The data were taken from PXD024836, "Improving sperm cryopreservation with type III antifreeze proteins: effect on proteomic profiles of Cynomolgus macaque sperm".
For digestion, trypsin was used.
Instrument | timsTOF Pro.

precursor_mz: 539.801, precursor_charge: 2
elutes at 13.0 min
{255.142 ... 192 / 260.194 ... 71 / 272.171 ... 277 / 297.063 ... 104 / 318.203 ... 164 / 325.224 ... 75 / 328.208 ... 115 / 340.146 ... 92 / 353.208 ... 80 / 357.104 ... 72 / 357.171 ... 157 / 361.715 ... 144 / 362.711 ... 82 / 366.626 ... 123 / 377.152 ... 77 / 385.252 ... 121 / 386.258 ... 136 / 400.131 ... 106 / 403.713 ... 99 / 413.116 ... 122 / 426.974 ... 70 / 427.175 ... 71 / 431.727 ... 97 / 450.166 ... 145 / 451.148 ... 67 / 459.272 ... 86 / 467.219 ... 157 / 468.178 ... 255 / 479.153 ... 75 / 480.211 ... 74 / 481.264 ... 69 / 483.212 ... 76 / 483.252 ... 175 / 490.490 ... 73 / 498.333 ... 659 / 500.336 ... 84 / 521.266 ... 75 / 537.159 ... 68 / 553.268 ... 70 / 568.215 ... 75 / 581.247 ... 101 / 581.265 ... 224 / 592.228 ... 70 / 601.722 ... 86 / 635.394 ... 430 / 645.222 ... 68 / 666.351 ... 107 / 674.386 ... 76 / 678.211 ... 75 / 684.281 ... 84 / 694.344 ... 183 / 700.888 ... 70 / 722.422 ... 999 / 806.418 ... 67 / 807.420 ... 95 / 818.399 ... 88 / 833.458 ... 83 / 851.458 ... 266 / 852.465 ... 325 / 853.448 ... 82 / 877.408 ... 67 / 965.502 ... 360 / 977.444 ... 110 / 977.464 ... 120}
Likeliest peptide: LNESHLLPR
Match confidence: 0.99
Theoretical neutral mass: 1077.5931 Da | Bond coverage: 7 of 8 | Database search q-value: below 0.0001 | Neutral mass: 1077.587 Da
Fragment matches:
722.42 → y6
498.33 → y4
635.39 → y5
965.50 → y8
272.17 → y2
851.46 → y7
468.18 → NESH internal
581.27 → b5
255.14 → y2-NH3
694.34 → b6
483.25 → y8(2+)
318.20 → y5(2+)
357.17 → b3
467.22 → ESHL internal
361.72 → y6(2+)
385.25 → y3
666.35 → a6
807.42 → b7
340.15 → b3-NH3
833.46 → y7-H2O
353.21 → y6-NH3(2+)
427.18 → b4-NH3
553.27 → a5